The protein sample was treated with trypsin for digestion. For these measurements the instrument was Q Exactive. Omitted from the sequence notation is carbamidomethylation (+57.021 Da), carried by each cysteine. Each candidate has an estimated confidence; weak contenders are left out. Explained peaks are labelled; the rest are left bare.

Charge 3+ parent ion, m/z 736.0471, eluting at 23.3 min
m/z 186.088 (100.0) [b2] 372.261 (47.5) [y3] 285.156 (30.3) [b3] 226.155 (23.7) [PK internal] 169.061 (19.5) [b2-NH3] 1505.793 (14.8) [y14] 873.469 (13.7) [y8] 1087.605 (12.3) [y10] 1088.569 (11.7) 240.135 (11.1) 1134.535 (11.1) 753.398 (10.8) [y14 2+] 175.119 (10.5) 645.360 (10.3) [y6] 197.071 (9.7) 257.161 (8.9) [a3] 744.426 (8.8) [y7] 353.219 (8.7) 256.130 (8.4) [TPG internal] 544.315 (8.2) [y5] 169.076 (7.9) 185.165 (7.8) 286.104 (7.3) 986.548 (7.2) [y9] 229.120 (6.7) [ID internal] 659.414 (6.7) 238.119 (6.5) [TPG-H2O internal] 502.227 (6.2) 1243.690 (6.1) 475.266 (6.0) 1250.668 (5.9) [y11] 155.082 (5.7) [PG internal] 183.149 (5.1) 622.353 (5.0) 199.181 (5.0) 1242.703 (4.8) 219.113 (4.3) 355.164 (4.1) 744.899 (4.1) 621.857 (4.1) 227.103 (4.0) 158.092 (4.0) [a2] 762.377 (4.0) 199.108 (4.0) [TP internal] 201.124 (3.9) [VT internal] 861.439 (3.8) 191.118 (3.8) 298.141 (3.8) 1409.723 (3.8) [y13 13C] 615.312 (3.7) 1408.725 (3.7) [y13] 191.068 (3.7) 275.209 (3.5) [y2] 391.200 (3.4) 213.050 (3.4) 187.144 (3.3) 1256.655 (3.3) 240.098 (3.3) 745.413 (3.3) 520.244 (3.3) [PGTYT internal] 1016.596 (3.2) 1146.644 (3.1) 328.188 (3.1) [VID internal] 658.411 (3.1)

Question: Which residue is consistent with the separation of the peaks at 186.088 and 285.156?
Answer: Observed difference: 99.068. Matching residue: valine (V). Residue mass: 99.068.

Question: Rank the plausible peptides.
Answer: ANVIDSTPGTYTIEVTGDPKK
Chance of being right: 99%

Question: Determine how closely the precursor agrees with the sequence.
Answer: Calculated m/z 736.0461 implies an error of +1.3 ppm.